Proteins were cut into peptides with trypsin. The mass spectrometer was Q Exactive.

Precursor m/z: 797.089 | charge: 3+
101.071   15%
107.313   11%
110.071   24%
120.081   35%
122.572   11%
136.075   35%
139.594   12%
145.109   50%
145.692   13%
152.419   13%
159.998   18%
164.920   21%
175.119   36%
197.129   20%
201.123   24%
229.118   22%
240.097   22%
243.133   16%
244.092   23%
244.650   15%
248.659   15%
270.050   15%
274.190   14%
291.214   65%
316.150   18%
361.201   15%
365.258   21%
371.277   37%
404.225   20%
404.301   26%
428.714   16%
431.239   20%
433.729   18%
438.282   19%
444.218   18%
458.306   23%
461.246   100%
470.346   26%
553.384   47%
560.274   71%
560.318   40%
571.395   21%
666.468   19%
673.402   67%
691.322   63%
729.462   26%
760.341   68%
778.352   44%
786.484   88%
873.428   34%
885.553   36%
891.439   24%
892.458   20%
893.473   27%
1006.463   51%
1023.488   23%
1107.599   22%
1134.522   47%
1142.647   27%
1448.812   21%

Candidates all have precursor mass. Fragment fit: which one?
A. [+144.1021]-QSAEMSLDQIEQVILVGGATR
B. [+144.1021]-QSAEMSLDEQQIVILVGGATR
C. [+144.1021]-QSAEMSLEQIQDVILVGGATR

It's A: [+144.1021]-QSAEMSLDQIEQVILVGGATR. Matched ions (b and y): 15 for A, 13 for B and 12 for C.

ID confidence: 99%
Identified fragments:
101.071 immonium Q
145.109 tag ion
175.119 y1+
201.123 internal-SL
229.118 internal-LD
243.133 internal-IE
244.092 internal-DQ
316.150 internal-SLD
404.225 y4+
431.239 b3+
444.218 y5-NH3+
461.246 y5+
560.274 b4+
560.318 y6+
673.402 y7+
691.322 b5+
760.341 b6-H2O+
778.352 b6+
786.484 y8+
873.428 b7-H2O+
885.553 y9+
891.439 b7+
1006.463 b8+
1134.522 b9+
1142.647 y11+